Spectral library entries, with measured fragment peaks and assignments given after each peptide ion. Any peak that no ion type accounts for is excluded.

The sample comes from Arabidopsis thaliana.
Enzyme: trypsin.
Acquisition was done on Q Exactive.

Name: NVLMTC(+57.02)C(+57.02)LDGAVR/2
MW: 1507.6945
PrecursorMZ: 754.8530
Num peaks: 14
104.053 1 Imm-M
133.042 3 Imm-C(cam)
175.119 29 y1
186.123 100 a2
214.118 64 b2
327.203 29 b3
402.245 56 y4
517.274 9 y5
630.353 6 y6
790.386 17 y7
950.416 20 y8
1051.465 45 y9
1182.499 36 y10
1295.589 25 y11
Match probability: 0.99